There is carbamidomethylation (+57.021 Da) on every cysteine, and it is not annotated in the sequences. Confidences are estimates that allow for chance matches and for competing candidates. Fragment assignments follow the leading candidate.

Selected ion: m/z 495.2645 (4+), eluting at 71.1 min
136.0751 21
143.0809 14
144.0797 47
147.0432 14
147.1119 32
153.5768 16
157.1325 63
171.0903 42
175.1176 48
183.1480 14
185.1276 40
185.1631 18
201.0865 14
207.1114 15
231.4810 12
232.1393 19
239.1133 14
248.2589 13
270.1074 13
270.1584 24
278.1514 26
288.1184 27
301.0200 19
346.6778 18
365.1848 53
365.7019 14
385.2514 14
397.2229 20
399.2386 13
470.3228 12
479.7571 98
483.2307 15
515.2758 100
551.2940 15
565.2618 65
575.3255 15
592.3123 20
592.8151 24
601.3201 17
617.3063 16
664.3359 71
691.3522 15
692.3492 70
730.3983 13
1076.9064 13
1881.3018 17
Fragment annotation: y1 at 147.1119, y2 at 278.1514, y3 at 365.1848, y5 at 565.2618, y6 at 664.3359, b2 at 185.1276, b7 at 730.3983, b7^2+ at 365.7019, b9^2+ at 479.7571, b10^2+ at 515.2758, b12^2+ at 601.3201, b12-H2O^2+ at 592.3123, a2 at 157.1325, AA internal at 143.0809, AE internal at 201.0865, AES-H2O internal at 270.1074, AES internal at 288.1184, b12-H2O^2+ 13C at 592.8151
Proposed sequence: ALLHHSALDAATIVAESMK, near certain
Modifications: none | Molecular formula: C86H144N24O27S | Theoretical neutral mass: 1977.0353 Da | Precursor error: -3.3 ppm | Explained intensity: 54% | Organism: Nitrospira moscoviensis | Observed mass: 1977.029 Da | Order not fixed by the main ion series: A1-L2, L3-A7, L8-D9, A11-T12, A15-E16

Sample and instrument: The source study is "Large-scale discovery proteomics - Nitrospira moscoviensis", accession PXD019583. The analysed material came from Nitrospira moscoviensis. Digested with trypsin. Spectra from Q Exactive.